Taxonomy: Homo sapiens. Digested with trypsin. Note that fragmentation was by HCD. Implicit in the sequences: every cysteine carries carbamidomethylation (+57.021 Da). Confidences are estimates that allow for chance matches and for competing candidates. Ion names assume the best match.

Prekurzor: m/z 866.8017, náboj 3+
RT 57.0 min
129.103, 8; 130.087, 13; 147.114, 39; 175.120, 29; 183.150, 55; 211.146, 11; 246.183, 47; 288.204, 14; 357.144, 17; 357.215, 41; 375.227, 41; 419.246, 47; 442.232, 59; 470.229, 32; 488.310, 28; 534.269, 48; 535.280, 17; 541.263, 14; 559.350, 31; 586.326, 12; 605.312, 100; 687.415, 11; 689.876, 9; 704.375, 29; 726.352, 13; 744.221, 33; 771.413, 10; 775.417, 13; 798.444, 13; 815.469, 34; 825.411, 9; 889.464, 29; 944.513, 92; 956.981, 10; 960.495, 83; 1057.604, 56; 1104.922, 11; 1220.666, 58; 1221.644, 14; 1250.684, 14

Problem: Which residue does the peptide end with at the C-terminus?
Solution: Lysine (K).

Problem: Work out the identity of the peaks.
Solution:
y1 147.11
y2 246.18
y3 375.23
y4 488.31
y5 559.35
y6 687.42
y7 815.47
y8 944.51
y9 1057.60
y10 1220.67
b12 1250.68
b13^2 689.88
b14^2 771.41
y1-H2O 129.10
y1-NH3 130.09
y3-H2O 357.22
y7-NH3 798.44
int. PL-CO 183.15
int. PL 211.15
int. QALE 442.23

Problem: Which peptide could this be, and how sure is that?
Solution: SPTGPLDREALLQYLEQQALEVK
ID confidence: very high, 99%